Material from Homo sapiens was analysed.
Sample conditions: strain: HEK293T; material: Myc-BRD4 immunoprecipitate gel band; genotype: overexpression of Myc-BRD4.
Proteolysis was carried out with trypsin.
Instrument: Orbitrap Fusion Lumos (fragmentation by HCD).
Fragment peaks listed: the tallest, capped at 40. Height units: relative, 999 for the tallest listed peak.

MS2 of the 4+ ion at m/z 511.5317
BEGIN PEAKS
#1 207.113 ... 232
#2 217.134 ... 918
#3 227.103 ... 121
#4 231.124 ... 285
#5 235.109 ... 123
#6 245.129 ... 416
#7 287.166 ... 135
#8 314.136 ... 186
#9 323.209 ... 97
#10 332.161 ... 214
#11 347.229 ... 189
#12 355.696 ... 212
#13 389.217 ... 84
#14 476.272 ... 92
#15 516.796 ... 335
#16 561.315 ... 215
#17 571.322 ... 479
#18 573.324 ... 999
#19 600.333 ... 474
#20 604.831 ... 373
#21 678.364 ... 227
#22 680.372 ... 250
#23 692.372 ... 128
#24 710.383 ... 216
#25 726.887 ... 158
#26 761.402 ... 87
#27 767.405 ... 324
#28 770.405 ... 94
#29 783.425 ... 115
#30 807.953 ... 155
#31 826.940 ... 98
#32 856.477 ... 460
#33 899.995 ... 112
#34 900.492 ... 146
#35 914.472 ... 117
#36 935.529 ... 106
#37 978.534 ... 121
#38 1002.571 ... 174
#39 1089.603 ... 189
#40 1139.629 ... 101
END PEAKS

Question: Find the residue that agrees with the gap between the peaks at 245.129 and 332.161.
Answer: The gap is 87.032, which matches serine (S), residue mass 87.032.

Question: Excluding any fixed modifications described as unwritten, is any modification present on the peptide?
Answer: None to report.

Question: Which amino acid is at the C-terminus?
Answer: K, lysine.

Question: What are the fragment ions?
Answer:
ion	m/z
int. FS-CO	207.113
a(2)	217.134
int. PE	227.103
int. FS	235.109
b(2)	245.129
y(5)++	287.166
int. PES	314.136
int. PPK	323.209
b(3)	332.161
y(3)	347.229
y(6)++	355.696
y(4)	476.272
y(9)++	516.796
y(15)+++	571.322
y(5)	573.324
y(16)+++	600.333
int. PSLRPE	680.372
y(6)-H2O	692.372
y(6)	710.383
b(13)-H2O++	726.887
y(14)++	807.953
y(15)++	856.477
y(16)++	899.995
y(16)++ M+1	900.492
y(8)	935.529

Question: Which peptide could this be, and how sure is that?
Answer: PFSPSLRPEPPKHPESIK
ID confidence: 0.98